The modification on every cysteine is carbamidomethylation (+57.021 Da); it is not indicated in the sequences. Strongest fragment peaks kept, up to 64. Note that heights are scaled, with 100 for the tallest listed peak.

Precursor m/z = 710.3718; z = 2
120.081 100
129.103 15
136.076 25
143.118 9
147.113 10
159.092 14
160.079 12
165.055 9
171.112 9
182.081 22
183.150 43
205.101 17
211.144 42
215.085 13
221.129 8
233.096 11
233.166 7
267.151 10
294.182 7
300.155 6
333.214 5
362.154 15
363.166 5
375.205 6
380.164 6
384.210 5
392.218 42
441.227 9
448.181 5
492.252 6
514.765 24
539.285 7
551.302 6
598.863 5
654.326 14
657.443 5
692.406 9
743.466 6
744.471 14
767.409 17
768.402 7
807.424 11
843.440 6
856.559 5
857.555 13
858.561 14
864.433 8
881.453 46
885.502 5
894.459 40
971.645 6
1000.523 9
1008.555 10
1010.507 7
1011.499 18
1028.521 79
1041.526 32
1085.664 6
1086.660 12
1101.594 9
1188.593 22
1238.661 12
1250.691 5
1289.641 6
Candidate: KYSQFINFPIY (high, 99%)
PTMs: none; Bonds covered: 5 of 10; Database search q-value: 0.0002; Source protein: Endoplasmin (Hsp90b1, P08113); Organism: Mus musculus; Termini: one end was not made by the enzyme
Peaks accounted for:
120.081 → imm F
1028.521 → b(8)
881.453 → b(7)
183.150 → int(PI-CO)
392.218 → y(3)
211.144 → int(PI)
136.076 → imm Y
514.765 → b(8)²⁺
182.081 → y(1)
1011.499 → b(8)-NH3
767.409 → b(6)
654.326 → b(5)
1238.661 → b(10)
1000.523 → a(8)
441.227 → b(7)²⁺
864.433 → b(7)-NH3
539.285 → y(4)
1010.507 → b(8)-H2O
375.205 → b(6)-H2O²⁺
384.210 → b(6)²⁺
363.166 → int(SQF)

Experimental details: Organism of origin: Mus musculus. Conditions of this sample: material: primary myoblasts; genotype: floxed control (Tnf flox); time: 2 days differentiation; extract: cytoplasmic protein fraction. Enzyme used for proteolysis: trypsin. MS/MS on Orbitrap Exploris 480, fragmentation by HCD.